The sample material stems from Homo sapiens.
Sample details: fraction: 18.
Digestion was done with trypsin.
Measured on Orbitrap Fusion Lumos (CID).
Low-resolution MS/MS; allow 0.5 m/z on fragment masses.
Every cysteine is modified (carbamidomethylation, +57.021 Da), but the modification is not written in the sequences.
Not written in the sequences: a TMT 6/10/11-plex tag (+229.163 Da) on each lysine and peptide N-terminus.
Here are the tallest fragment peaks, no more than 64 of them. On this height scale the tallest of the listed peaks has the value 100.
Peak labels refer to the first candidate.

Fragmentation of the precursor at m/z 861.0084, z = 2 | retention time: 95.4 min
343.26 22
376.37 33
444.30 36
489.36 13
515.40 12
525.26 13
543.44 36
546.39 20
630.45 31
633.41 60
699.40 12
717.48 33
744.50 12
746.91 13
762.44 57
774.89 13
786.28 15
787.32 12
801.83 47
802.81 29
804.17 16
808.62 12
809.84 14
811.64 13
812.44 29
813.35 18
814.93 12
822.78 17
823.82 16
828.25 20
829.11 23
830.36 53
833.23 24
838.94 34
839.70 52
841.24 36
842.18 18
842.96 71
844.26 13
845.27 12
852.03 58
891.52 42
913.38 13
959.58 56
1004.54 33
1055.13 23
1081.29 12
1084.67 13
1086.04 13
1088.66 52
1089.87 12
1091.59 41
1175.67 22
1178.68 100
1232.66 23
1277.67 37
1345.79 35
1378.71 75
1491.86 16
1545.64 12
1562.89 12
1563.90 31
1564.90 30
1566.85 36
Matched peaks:
376.37  y1
489.36  y2
546.39  y3
633.41  y4
762.44  y5
891.52  y6
1004.54  y7
1091.59  y8
1178.68  y9
1277.67  y10
1378.71  y11
343.26  b1
444.30  b2
543.44  b3
630.45  b4
717.48  b5
959.58  b7
1088.66  b8
1175.67  b9
1232.66  b10
1345.79  b11
744.50  y5-H2O
699.40  b5-H2O
812.44  b6-H2O
515.40  a3
852.03  precursor-H2O^2+
813.35  b6-H2O isotope
Suggested sequence: LTVSSLQ[Deamidated]ESGLK, 99%
Mods: deamidation on Q7
Molecular formula: C70[13C]8H135N15[15N]2O25
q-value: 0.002
Protein match: Filamin-A (FLNA, P21333)
Observed mass: 1720.002 Da